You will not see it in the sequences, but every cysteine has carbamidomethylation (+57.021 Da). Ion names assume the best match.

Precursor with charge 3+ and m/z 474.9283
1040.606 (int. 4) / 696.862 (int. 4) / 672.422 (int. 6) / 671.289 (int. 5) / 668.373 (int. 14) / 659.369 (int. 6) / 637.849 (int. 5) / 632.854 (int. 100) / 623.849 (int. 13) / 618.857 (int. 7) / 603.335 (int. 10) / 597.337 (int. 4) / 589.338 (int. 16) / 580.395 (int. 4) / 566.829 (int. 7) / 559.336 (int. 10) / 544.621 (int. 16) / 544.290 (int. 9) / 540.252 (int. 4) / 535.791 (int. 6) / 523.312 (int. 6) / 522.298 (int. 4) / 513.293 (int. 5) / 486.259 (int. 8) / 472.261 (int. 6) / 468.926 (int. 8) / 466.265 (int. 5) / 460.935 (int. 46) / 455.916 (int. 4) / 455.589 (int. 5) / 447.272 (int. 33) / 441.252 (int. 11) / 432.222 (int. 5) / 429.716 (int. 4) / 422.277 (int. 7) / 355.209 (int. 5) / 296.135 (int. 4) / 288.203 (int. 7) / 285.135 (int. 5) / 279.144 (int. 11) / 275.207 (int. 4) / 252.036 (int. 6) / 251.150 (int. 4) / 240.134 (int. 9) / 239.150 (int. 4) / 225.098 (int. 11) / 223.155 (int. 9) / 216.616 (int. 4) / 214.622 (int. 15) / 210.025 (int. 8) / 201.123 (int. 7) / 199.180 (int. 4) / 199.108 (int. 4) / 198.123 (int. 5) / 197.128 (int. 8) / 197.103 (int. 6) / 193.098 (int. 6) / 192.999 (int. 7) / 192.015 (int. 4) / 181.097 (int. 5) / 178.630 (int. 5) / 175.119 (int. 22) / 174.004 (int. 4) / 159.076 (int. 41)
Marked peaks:
- y1, 175.119
- y2, 288.203
- y4, 559.336
- y5, 672.422
- y8 2+, 522.298
- y8-H2O 2+, 513.293
- p-H2O 3+, 468.926
Proposed peptide: EHIEELLRN[Deamidated]IR (0.25)
Neutral mass: 1421.763 Da

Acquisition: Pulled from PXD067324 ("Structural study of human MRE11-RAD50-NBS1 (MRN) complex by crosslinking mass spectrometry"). In terms of species, the sample is from Homo sapiens. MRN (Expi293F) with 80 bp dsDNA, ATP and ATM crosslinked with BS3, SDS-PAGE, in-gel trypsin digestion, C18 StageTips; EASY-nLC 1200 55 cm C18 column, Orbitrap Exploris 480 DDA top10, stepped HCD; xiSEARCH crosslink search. Sample conditions: material: purified recombinant MRN complex with ATM and DNA; strain: Expi293F (expression host); treatment: BS3 crosslinking with 80 bp dsDNA, ATP and ATM; extract: in-gel trypsin digest. The protease here was trypsin. Data were collected on Orbitrap Exploris 480. Fragments with a clear isotope pattern were recalculated as singly charged ions.